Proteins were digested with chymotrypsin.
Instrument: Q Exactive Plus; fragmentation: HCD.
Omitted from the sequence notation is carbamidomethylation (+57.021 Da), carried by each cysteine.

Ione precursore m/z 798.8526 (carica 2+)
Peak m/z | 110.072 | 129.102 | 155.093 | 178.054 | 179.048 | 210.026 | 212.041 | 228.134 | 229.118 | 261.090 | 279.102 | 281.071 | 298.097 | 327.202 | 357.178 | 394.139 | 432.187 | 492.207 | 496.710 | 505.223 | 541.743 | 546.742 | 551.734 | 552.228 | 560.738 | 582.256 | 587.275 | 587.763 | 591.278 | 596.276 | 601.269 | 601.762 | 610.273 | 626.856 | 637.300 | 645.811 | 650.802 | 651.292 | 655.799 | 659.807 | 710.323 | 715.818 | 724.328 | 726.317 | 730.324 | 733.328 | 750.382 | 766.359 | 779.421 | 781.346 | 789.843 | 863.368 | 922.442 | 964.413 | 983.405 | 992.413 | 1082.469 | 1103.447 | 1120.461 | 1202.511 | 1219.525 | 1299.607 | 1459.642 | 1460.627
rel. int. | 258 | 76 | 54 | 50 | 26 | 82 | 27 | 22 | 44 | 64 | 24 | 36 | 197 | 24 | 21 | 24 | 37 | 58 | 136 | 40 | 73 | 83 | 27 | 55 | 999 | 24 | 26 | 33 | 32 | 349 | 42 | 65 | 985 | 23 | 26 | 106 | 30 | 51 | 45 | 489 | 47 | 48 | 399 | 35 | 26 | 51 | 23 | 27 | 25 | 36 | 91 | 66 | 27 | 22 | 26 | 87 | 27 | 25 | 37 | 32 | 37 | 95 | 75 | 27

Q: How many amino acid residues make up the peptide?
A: The peptide has 14 residues.

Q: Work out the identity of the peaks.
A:
279.102: y2+ +EM
1299.607: y12+
1459.642: y13+ +C
730.324: y13++
298.097: b2+ +HC
582.256: b5+ +GAR
726.317: b7+ +SG
863.368: b8+ +H
432.187: b8++
992.413: b9+ +E
496.710: b9++
1120.461: b10+ +Q
560.738: b10++
610.273: b11++ +V
659.807: b12++ +V
724.328: b13++ +E
261.090: y2-H2O+
1103.447: b10-NH3+
551.734: b10-H2O++
552.228: b10-NH3++
1202.511: b11-NH3+
601.269: b11-H2O++
601.762: b11-NH3++
650.802: b12-H2O++
651.292: b12-NH3++
715.818: b13-NH3++
964.413: a9+
789.843: p-H2O++
228.134: int. QV
229.118: int. VE
327.202: int. QVV
357.178: int. EQV
110.072: imm(H)

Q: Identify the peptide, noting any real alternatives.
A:
#1 HCGARSGHEQVVEM (0.99)

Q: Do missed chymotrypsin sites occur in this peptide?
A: No missed cleavages.

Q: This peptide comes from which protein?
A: Ankyrin-3 (ANK3, Q12955), residues 306 to 319.

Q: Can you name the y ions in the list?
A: y2, y12 and y13.